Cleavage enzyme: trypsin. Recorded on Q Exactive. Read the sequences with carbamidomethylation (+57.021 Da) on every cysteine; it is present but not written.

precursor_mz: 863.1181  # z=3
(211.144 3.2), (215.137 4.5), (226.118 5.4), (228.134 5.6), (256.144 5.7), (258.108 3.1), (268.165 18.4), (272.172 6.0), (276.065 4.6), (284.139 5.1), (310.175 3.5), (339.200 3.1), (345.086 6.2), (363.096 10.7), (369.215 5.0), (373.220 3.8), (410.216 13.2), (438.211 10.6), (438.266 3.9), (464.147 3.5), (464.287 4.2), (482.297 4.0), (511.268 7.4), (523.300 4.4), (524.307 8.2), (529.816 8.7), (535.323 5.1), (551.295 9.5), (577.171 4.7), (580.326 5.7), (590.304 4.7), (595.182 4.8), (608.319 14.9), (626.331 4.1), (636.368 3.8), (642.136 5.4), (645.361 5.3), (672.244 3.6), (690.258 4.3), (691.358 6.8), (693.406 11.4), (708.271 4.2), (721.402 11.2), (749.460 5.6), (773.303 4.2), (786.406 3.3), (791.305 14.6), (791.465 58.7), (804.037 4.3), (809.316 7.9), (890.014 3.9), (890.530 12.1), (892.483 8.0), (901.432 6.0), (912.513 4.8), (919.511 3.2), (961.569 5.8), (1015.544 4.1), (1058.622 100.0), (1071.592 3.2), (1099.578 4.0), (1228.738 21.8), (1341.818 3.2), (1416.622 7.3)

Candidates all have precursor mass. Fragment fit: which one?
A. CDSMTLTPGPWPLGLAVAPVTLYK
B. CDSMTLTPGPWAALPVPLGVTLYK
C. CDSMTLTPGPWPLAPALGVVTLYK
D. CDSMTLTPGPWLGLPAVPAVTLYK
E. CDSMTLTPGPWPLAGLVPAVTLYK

Select D (CDSMTLTPGPWLGLPAVPAVTLYK).

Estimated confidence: very high
Marked peaks: {"1058.622": "y10+", "791.465": "y7+", "1228.738": "y12+", "268.165": "internal GLP", "608.319": "internal PGPWLG", "791.305": "b7-H2O+", "890.530": "y8+", "363.096": "b3+", "438.211": "internal PGPW", "551.295": "internal PGPWL", "529.816": "y10++", "524.307": "y4+", "809.316": "b7+", "1416.622": "b13+", "345.086": "b3-H2O+", "961.569": "y9+", "256.144": "internal PW-CO", "645.361": "internal PAVTLY", "284.139": "internal PW", "535.323": "internal PAVPAV", "369.215": "internal LTPG", "595.182": "b5+", "577.171": "b5-H2O+", "276.065": "b2+", "215.137": "internal TL", "690.258": "b6-H2O+", "708.271": "b6+", "482.297": "internal PAVTL", "890.014": "y17++", "310.175": "y2+", "211.144": "internal LP", "1341.818": "y13+", "339.200": "y6-NH3++"}